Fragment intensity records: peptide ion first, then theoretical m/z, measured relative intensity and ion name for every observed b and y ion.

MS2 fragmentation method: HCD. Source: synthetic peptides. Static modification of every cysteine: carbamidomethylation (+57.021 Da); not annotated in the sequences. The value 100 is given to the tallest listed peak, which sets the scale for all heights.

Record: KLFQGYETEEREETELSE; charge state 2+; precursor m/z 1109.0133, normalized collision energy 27
148.060 4 "y1"
235.092 9 "y2"
242.186 7 "b2"
348.177 6 "y3"
389.255 13 "b3"
517.313 9 "b4"
574.335 6 "b5"
737.398 9 "b6"
820.384 16 "b13(2+)"
866.441 9 "b7"
870.907 17 "b14(2+)"
935.429 77 "b15(2+)"
988.424 5 "y16(2+)"
991.971 100 "b16(2+)"
992.453 57 "y8"
1035.487 61 "b17(2+)"
1096.531 8 "b9"
1121.496 12 "y9"
1225.573 5 "b10"
1250.538 5 "y10"
1351.586 11 "y11"

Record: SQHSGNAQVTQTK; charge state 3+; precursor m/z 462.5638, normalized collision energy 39
147.113 51 "y1"
216.098 13 "b2"
248.160 80 "y2"
306.130 4 "b6(2+)"
341.649 29 "b7(2+)"
353.157 39 "b3"
376.219 20 "y3"
440.189 15 "b4"
477.267 100 "y4"
497.210 21 "b5"
576.335 65 "y5"
611.253 53 "b6"
682.290 35 "b7"
704.394 4 "y6"
810.349 5 "b8"

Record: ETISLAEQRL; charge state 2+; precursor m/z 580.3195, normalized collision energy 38
132.102 10 "y1"
231.098 17 "b2"
288.203 5 "y2"
344.182 2 "b3"
416.262 37 "y3"
545.304 21 "y4"
616.341 81 "y5"
729.425 33 "y6"
816.457 100 "y7"
929.541 25 "y8"
1030.589 2 "y9"

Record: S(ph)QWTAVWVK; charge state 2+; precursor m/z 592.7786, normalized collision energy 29
147.113 26 "y1"
246.181 17 "y2"
296.064 10 "b2"
432.261 30 "y3"
445.250 3 "y7(2+)"
482.144 6 "b3"
531.329 15 "y4"
602.366 31 "y5"
703.414 100 "y6"
889.493 73 "y7"

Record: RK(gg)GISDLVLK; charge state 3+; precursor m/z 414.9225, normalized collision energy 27
147.113 25 "y1"
236.678 5 "y4(2+)"
260.197 33 "y2"
328.696 9 "b5(2+)"
337.708 11 "y6(2+)"
359.265 31 "y3"
386.209 8 "b6(2+)"
399.246 11 "b2"
456.268 11 "b3"
472.349 37 "y4"
569.352 23 "b4"
587.376 39 "y5"
656.384 10 "b5"
674.408 100 "y6"
771.411 9 "b6"

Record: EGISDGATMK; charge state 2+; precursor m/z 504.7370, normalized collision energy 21
147.113 12 "y1"
187.071 11 "b2"
278.153 9 "y2"
300.155 8 "b3"
355.163 10 "y7(2+)"
379.201 13 "y3"
387.187 2 "b4"
411.705 14 "y8(2+)"
450.238 4 "y4"
507.260 49 "y5"
622.286 41 "y6"
709.319 100 "y7"
822.403 7 "y8"
879.424 5 "y9"

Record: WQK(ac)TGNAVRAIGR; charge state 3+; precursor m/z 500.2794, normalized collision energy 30
175.119 4 "y1"
232.140 2 "y2"
286.685 1 "y5(2+)"
315.145 1 "b2"
336.219 1 "y6(2+)"
345.224 1 "y3"
371.738 2 "y7(2+)"
416.262 3 "y4"
428.759 3 "y8(2+)"
457.270 27 "y9(2+)"
485.251 9 "b3"
507.794 100 "y10(2+)"
542.288 1 "b9(2+)"
577.807 2 "b10(2+)"
586.298 1 "b4"

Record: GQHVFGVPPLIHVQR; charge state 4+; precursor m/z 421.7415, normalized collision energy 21
313.656 2 "b6(2+)"
320.531 40 "y8(3+)"
323.146 1 "b3"
363.190 4 "b7(2+)"
402.246 1 "y3"
422.215 3 "b4"
431.767 20 "y7(2+)"
480.293 100 "y8(2+)"
539.305 2 "y4"
558.338 1 "y10(2+)"
569.283 1 "b5"
626.305 13 "b6"
652.389 2 "y5"
725.373 9 "b7"
862.526 2 "y7"

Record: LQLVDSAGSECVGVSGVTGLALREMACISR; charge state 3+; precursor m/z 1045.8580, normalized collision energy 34
175.119 27 "y1"
242.150 100 "b2"
355.234 35 "b3"
568.289 6 "y9(2+)"
737.343 7 "y6"
739.384 13 "y13(2+)"
817.429 10 "y15(2+)"
860.945 15 "y16(2+)"
910.479 9 "y17(2+)"
938.990 22 "y18(2+)"
988.524 16 "y19(2+)"
1068.540 26 "y20(2+)"
1133.061 15 "y21(2+)"
1176.577 17 "y22(2+)"
1205.088 85 "y23(2+)"
1240.606 36 "y24(2+)"
1265.636 6 "b25(2+)"
1284.122 59 "y25(2+)"
1341.636 71 "y26(2+)"
1391.170 32 "y27(2+)"
1447.712 23 "y28(2+)"

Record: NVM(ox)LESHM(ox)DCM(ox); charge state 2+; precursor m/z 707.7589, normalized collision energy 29
166.053 58 "y1"
214.119 68 "b2"
326.084 34 "y2"
361.154 100 "b3"
474.238 15 "b4"
601.203 25 "y9(2+)"
725.205 30 "y5"
812.237 60 "y6"
941.280 81 "y7"
1054.364 83 "y8"
1089.434 17 "b9"
1201.399 95 "y9"
1249.465 20 "b10"

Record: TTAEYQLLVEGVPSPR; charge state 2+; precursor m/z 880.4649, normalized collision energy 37
175.119 6 "y1"
203.103 18 "b2"
272.172 21 "y2"
274.140 12 "b3"
359.204 4 "y3"
403.182 25 "b4"
456.257 100 "y4"
555.325 14 "y5"
566.246 5 "b5"
612.346 93 "y6"
694.304 3 "b6"
741.389 68 "y7"
807.388 4 "b7"
840.457 82 "y8"
920.472 2 "b8"
953.541 99 "y9"
1066.625 70 "y10"
1194.684 44 "y11"
1357.747 43 "y12"
1486.790 10 "y13"
1557.827 10 "y14"

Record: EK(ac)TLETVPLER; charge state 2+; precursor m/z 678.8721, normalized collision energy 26
175.119 4 "y1"
300.155 27 "b2"
304.162 2 "y2"
401.203 15 "b3"
417.246 2 "y3"
514.298 100 "y4"
529.298 1 "y9(2+)"
613.367 20 "y5"
614.351 5 "y10(2+)"
643.330 4 "b5"
714.414 56 "y6"
744.377 2 "b6"
843.446 61 "b7"
956.541 36 "y8"
1057.589 68 "y9"

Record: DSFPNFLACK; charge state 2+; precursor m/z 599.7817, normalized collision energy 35
147.113 8 "y1"
203.066 13 "b2"
307.143 26 "y2"
378.181 33 "y3"
425.218 50 "y7(2+)"
491.265 22 "y4"
498.752 9 "y8(2+)"
638.333 27 "y5"
752.376 31 "y6"
849.429 100 "y7"
996.497 6 "y8"

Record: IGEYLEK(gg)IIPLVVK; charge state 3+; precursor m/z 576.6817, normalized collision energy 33
147.113 7 "y1"
171.113 9 "b2"
246.181 14 "y2"
278.197 10 "y5(2+)"
300.155 10 "b3"
334.739 1 "y6(2+)"
345.250 11 "y3"
458.334 4 "y4"
463.219 15 "b4"
474.245 2 "b7(2+)"
512.350 8 "y8(2+)"
555.386 100 "y5"
576.303 5 "b5"
576.871 3 "y9(2+)"
633.413 5 "y10(2+)"
668.471 35 "y6"
705.345 7 "b6"
714.945 5 "y11(2+)"
779.466 4 "y12(2+)"
781.555 24 "y7"
807.977 10 "y13(2+)"
947.483 19 "b7"
1023.693 10 "y8"
1060.567 21 "b8"
1152.735 8 "y9"
1265.819 2 "y10"